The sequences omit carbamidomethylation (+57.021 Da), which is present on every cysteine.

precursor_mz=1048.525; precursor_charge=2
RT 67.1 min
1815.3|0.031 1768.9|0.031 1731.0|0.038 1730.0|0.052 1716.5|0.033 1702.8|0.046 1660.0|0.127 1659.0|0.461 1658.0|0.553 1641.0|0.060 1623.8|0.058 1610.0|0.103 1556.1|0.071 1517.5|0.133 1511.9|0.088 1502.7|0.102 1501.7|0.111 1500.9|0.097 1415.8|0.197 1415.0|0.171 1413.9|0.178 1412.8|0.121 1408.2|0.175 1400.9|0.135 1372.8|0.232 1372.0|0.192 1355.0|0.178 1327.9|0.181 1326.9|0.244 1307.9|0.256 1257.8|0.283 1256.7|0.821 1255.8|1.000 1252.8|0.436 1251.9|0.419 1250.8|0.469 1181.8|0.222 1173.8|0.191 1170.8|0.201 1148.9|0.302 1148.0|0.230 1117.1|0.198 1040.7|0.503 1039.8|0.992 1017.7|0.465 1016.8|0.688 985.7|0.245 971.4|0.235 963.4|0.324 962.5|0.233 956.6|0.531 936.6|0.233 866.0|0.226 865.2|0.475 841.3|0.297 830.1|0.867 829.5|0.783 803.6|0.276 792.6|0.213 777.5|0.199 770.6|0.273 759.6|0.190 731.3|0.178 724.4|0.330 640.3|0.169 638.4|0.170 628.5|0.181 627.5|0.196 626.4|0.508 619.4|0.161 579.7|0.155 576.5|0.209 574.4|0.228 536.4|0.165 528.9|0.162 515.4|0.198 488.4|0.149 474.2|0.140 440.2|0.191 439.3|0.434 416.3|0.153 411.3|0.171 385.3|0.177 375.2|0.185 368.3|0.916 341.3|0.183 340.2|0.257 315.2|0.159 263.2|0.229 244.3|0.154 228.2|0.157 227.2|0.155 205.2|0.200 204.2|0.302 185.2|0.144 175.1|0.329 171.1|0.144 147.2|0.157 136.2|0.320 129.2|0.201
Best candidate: M(ox)GYAPFSAPAEEAAISALKR (prob. 99%)
Modified residues: oxidation on M1
Molecular formula: C93H146N24O29S
Intensity explained: 36%
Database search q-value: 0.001
Fragment annotation: 136.2 imm(Y), 175.1 y1, 340.2 a3, 368.3 b3, 411.3 a4, 416.3 y3, 439.3 b4, 536.4 b5, 574.4 y5, 770.6 b7, 829.5 y8, 841.3 b8, 865.2 y17^2, 1039.8 precursor-H2O^2, 1255.8 y12, 1256.7 y12+i, 1326.9 y13, 1327.9 y13+i, 1413.9 y14, 1415.0 y14+i, 1641.0 y16-NH3, 1658.0 y16, 1659.0 y16+i

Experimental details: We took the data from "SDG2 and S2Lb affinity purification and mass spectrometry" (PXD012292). Origin (species): Arabidopsis thaliana. Sample conditions: material: seedlings; time: 10 days old. Protease: trypsin. Instrument for these spectra: Orbitrap Fusion. Fragment tolerance: 0.5 m/z.